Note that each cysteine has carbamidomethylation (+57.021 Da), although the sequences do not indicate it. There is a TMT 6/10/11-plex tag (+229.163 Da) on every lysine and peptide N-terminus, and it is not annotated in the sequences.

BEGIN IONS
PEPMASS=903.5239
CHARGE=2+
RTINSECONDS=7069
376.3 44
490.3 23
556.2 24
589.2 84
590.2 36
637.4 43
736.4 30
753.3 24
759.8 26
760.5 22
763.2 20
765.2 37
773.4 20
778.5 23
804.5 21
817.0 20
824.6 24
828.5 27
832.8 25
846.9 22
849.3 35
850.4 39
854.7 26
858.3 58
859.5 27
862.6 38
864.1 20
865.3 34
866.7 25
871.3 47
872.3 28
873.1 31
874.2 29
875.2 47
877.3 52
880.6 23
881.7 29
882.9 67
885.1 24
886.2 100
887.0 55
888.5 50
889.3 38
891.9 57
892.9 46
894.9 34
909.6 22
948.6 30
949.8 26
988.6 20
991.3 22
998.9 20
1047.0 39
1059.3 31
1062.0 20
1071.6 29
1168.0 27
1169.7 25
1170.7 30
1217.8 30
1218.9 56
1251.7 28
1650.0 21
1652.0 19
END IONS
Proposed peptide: DEDGLVVLVFNK, 99%
Elemental formula: C77[13C]8H138N16[15N]2O24
Theoretical neutral mass: 1805.0340 Da
Error: -0.4 ppm
Explained intensity: 20%
Cleavages seen: 7 of 11
Protein match: Nucleoporin p54 (NUP54, Q7Z3B4)
Protein's organism: Homo sapiens
Precursor neutral mass: 1805.033 Da
Order not fixed by the main ion series: D1-D3, G4-V6
Ions assigned: 589.2: b3, 858.3: b6, 376.3: y1, 637.4: y3, 590.2: b3 isotope, 849.3: y5, 736.4: y4, 948.6: y6, 1217.8: y9, 1169.7: b9, 490.3: y2

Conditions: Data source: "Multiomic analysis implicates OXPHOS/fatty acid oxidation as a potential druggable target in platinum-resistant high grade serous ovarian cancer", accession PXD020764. Sampled organism(s): Homo sapiens. Experimental condition: material: cells; health: high grade serous ovarian cancer; extract: acetyl-lysine peptide enrichment (acetylome); multiplexed conditions: cell line pairs (platinum-sensitive and resistant), carboplatin 8 h, 24 h or vehicle, plus bridge channel. The proteins were cleaved with trypsin. MS2 spectra: CID, acquired on Orbitrap Fusion. The fragment scans are low resolution (about ±0.5 m/z).